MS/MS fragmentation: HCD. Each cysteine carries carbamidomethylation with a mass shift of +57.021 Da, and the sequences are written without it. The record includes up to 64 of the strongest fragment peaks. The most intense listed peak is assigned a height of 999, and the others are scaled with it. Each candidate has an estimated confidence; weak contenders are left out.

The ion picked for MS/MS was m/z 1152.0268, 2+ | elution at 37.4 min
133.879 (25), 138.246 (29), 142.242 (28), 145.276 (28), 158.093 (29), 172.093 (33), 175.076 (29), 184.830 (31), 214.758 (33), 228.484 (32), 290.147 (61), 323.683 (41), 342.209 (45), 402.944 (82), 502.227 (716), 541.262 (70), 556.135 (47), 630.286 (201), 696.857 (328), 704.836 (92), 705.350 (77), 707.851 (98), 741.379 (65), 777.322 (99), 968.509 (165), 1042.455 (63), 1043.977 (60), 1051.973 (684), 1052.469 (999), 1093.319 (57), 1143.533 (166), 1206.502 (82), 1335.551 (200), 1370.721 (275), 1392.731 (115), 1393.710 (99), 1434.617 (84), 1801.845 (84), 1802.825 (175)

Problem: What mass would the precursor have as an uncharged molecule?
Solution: 2302.039 Da, which is the difference m/z − 1.00728 multiplied by 2.

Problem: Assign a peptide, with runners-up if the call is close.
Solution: {"SLPENTVQVESNEVM[+15.9949]GAPDDR": "99%"}

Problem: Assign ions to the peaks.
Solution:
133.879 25 unassigned
138.246 29 unassigned
142.242 28 unassigned
145.276 28 unassigned
158.093 29 y1-NH3
172.093 33 unassigned
175.076 29 unassigned
184.830 31 unassigned
214.758 33 unassigned
228.484 32 unassigned
290.147 61 y2
323.683 41 unassigned
342.209 45 unassigned
402.944 82 unassigned
502.227 716 y4
541.262 70 b5
556.135 47 unassigned
630.286 201 y6
696.857 328 unassigned
704.836 92 unassigned
705.350 77 unassigned
707.851 98 unassigned
741.379 65 b7
777.322 99 y7
968.509 165 b9
1042.455 63 unassigned
1043.977 60 unassigned
1051.973 684 y19^2
1052.469 999 y19^2 iso1
1093.319 57 unassigned
1143.533 166 unassigned
1206.502 82 y11
1335.551 200 y12
1370.721 275 unassigned
1392.731 115 unassigned
1393.710 99 unassigned
1434.617 84 y13
1801.845 84 b17
1802.825 175 unassigned

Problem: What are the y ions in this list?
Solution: y2, y4, y6, y7, y11, y12, y13 and y19.

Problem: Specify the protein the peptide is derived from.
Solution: Leucine-rich repeat flightless-interacting protein 1 (LRRFIP1, Q32MZ4), residues 380 to 400.

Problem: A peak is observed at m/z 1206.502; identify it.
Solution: mz=1206.502; ion=y11; description=the last 11 residues (SNEVMGAPDDR), charge 1+